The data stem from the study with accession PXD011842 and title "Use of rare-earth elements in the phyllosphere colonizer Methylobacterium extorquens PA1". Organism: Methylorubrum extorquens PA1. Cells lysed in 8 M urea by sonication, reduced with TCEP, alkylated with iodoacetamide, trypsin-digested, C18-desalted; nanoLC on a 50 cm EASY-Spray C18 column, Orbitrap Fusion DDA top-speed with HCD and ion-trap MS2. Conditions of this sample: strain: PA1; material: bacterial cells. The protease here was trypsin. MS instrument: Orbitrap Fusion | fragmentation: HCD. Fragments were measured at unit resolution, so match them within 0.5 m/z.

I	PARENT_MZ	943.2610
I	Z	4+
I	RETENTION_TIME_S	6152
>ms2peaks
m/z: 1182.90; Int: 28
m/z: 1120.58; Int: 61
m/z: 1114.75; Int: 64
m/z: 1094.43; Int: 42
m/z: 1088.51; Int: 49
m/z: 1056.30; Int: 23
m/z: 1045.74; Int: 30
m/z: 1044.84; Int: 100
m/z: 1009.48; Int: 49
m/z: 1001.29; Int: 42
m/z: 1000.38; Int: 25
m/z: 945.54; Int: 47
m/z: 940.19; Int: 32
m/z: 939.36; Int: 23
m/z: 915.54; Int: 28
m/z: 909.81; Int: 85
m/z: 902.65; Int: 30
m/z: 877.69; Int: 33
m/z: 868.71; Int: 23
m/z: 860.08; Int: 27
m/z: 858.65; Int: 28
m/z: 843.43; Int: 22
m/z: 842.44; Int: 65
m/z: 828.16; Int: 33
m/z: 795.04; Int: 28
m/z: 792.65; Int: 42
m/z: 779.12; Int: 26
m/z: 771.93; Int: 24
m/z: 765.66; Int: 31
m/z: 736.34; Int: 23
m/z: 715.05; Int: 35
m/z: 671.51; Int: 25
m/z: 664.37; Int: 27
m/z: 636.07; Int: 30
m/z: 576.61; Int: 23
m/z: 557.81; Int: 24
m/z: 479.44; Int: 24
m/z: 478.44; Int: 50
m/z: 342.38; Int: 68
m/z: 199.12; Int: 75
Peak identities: y4 478.44; y7 +TSV 765.66; y8 +H 902.65; y10 +VL 1114.75; y14^2 795.04; y16^2 +ND 909.81; y18^2 +QA 1009.48; y19^2 +A 1044.84; y20^2 +V 1094.43; b3 +LID 342.38; b8 858.65; b12^2 671.51; b13^2 +E 736.34; b14^2 +I 792.65; b15^2 +V 842.44; b16^2 +A 877.69; y18-18^2 1000.38; y12^2 or y6 664.37
Proposed peptides:
1) LIDAPPHNIKLEEIVAQANDFDLVVLHTSVPSFK (confidence 0.90)
Chemical formula: C173H273N43O51
Error: +1.5 ppm
Share of listed intensity explained: 53%
Cleavages seen: 13 of 33
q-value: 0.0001
Protein: Hopanoid biosynthesis associated radical SAM protein HpnJ (hpnJ, A0A1S1P5S0)
Organism: Methylorubrum extorquens
Neutral mass: 3769.015 Da
Stretches of unproven order: L1-D3, A4-N8, I9-E12, Q17-A18, N19-D20, F21-V24, V25-L26, T28-V30, P31-K34